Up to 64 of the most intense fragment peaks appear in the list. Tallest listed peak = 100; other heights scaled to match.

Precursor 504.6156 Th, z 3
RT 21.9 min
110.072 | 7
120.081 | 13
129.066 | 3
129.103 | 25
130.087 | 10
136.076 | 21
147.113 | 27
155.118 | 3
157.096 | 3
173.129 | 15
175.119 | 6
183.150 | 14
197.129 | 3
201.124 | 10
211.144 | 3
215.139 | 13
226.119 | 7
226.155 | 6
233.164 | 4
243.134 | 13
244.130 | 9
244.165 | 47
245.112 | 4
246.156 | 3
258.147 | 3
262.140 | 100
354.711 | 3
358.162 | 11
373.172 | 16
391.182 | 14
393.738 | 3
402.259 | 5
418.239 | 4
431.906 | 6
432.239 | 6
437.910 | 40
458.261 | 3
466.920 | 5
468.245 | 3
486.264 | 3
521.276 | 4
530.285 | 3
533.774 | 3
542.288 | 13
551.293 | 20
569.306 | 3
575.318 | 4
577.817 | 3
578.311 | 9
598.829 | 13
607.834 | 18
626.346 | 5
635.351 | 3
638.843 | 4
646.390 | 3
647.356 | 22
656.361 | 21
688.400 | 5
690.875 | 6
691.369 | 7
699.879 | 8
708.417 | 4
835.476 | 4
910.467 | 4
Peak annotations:
175.12,y1 +R
246.16,y2 +A
402.26,y3 +R
393.74,y6++ +LRD
458.26,y7++ +E
551.29,y9++ +GE
607.83,y10++ +L
656.36,y11++ +P
437.91,y11+++
699.88,y12++ +S
466.92,y12+++
201.12,b2 +LS
542.29,y9-H2O++
598.83,y10-H2O++
647.36,y11-H2O++
690.88,y12-H2O++
691.37,y12-NH3++
173.13,a2
Likeliest peptide: LSPLGEELRDRAR - 0.99
Formula: C63H110N22O21
Monoisotopic mass: 1510.8216 Da
Explained intensity: 32%
Backbone bonds with an ion: 9 of 12
Protein: Apolipoprotein A-I (APOA1, A0A452S0P0)
Location: 164-176
Measured neutral mass: 1510.825 Da
Residues whose order the peaks leave open: G5-E6, L8-D10

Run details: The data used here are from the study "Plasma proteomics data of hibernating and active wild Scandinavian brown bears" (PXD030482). Species: Ursus arctos arctos. The sample: material: blood plasma (EDTA); extract: 50K MWCO filter permeate. enzyme=trypsin. The instrument was Q Exactive HF, and the fragmentation method was HCD.